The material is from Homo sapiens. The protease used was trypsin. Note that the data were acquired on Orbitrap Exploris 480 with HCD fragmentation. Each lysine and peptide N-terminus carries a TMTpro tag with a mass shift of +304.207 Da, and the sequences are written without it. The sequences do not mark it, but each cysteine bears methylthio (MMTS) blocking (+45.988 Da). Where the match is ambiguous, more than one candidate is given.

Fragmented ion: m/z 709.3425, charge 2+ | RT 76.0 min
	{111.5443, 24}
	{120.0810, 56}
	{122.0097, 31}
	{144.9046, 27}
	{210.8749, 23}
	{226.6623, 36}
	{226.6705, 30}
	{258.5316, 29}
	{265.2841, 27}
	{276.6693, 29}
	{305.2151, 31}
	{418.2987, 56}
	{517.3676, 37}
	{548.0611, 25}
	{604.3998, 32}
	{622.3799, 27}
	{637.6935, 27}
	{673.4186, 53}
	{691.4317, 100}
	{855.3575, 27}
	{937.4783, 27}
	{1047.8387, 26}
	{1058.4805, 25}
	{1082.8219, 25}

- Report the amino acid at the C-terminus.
  Threonine, i.e. T.

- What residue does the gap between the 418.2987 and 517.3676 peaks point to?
  The distance between the peaks is 99.0689, which fits the residue mass of valine (V), 99.0684.

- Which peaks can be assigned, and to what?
  b_1 = 418.2987, b_2 = 517.3676, b_3 = 604.3998, b_4 = 691.4317, b_6 = 937.4783, b_4-H2O = 673.4186, cleaved tag = 305.2151

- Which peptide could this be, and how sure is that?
  LVSSPCCIVT
Probability correct: 99%

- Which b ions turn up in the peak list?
  b1, b2, b3, b4 and b6.

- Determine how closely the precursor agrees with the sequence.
  A theoretical m/z of 709.3478 puts the error at -7.4 ppm.

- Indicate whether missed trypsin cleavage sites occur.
  No site was missed.

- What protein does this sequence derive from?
  Heat shock protein HSP 90-beta (HSP90AB1, P08238), residues 584 to 593 (other genes whose proteins hold it: 1).